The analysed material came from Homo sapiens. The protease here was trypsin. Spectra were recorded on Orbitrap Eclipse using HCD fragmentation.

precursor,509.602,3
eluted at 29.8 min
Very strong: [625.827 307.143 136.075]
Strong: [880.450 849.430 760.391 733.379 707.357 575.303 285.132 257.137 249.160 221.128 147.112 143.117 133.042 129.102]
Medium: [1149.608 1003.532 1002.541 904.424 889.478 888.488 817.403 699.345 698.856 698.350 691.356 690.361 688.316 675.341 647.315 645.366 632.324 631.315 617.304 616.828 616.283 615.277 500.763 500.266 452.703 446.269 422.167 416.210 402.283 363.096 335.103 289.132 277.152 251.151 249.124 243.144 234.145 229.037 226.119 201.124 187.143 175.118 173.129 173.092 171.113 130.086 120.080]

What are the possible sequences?
IYTFNKDQDRVK, 0.99

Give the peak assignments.
136.08 (Y immonium), 625.83 (y10 2+), 249.16 (a2), 129.10 (y1-H2O), 707.36 (y11 2+), 575.30 (y9 2+), 760.39 (y6), 147.11 (y1), 1002.54 (y8), 120.08 (F immonium), 645.37 (y5), 698.86 (y11-H2O 2+ 13C), 130.09 (y1-NH3), 888.49 (y7), 616.83 (y10-H2O 2+), 277.15 (b2), 698.35 (y11-H2O 2+), 402.28 (y3), 1149.61 (y9)

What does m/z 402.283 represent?
The ion y3 accounts for m/z 402.283: the last 3 residues (RVK), charge 1+.

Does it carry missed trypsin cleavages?
2 left uncut: after K6 and R10.

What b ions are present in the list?
b2.